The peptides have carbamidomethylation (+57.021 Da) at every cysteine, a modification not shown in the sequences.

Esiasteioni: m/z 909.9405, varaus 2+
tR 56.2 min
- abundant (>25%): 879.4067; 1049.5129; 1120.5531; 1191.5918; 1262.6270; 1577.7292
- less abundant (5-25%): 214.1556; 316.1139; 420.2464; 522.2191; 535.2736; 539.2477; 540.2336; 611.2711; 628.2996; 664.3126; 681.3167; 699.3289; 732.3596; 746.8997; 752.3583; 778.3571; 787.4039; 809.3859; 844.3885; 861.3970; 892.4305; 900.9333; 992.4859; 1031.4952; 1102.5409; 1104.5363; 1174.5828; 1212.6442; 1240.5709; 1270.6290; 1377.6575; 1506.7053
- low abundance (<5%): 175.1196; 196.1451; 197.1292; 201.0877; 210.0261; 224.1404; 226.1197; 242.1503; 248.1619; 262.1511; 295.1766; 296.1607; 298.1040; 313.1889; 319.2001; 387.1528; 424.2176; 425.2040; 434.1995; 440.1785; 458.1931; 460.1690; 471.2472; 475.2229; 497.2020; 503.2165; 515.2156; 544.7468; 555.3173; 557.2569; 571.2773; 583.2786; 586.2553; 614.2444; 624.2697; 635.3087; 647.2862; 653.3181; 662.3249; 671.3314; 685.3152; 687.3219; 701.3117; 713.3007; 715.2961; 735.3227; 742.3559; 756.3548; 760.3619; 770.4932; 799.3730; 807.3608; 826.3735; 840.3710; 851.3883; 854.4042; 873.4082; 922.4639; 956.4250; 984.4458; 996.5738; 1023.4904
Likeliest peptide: QIAEDAAAGITNEDTATK
P(correct): 99%
Error: +1.2 ppm
Matched intensity: 77%
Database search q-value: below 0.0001
Stretches of unproven order: Q1-I2, T17-K18
Peak identities: y10 at 1049.5129, y11 at 1120.5531, y16 at 1577.7292, y12 at 1191.5918, y8 at 879.4067, y13 at 1262.6270, y14 at 1377.6575, parent-H2O^2 at 900.9333, y15 at 1506.7053, y9 at 992.4859, y7 at 778.3571, b6-NH3 at 611.2711, y11-H2O at 1102.5409, b5-NH3 at 540.2336, y8-H2O at 861.3970, b5-H2O at 539.2477, y5 at 535.2736, b7-H2O at 681.3167, y10-H2O at 1031.4952, y4 at 420.2464, y6 at 664.3126, a2 at 214.1556, b9-H2O at 809.3859, b8-H2O at 752.3583, internal AED at 316.1139, b7 at 699.3289, b6 at 628.2996, b10-H2O at 922.4639, b4-H2O at 424.2176, b2 at 242.1503, b3-NH3 at 296.1607, internal AEDA at 387.1528, b3 at 313.1889, b3-H2O at 295.1766, internal AE at 201.0877, internal AED-H2O at 298.1040, y7-H2O at 760.3619, internal TNED at 460.1690, b5 at 557.2569, y3 at 319.2001, y6-NH3 at 647.2862, b2-H2O at 224.1404, y2 at 248.1619, b4-NH3 at 425.2040

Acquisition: The study's record names Homo sapiens and Toxoplasma gondii RH. The digesting enzyme was trypsin. MS/MS acquired on Q Exactive HF.